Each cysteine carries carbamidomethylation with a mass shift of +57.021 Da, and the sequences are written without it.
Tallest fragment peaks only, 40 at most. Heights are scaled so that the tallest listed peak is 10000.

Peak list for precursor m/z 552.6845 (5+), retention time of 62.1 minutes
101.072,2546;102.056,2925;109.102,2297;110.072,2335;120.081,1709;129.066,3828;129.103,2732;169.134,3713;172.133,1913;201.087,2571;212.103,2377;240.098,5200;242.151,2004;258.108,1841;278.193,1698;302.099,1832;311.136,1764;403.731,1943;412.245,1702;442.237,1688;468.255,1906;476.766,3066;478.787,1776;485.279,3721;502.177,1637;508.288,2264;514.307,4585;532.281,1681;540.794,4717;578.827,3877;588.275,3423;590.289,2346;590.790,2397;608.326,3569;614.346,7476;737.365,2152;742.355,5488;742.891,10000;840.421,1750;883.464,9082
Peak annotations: 883.464 = y(7); 442.237 = y(7)^2+; 742.355 = y(13)^2+; 840.421 = y(15)^2+; 412.245 = b(8)^2+; 476.766 = b(9)^2+; 540.794 = b(10)^2+; 129.103 = y(1)-H2O; 508.288 = b(5)-NH3; 403.731 = b(8)-NH3^2+; 468.255 = b(9)-NH3^2+; 532.281 = b(10)-NH3^2+; 258.108 = internal DAA; 302.099 = internal DDA; 737.365 = internal PQREPE; 101.072 = immonium Q; 102.056 = immonium E
Match: KGKPNIGQEQPVDDAAEVPQREPEK
Chance of being right: 60%

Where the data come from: The sample material stems from Homo sapiens. Conditions of this sample: material: cultured cells; method: SILAC triplex (light, medium, heavy), Q Exactive HCD DDA; mixed cell types: embryonic stem cells, embryonic stem cell-derived MSC, bone marrow-derived MSC; extract: cytosolic protein fraction; fraction: 2. Protein cleavage by trypsin. The experiment used HCD for fragmentation.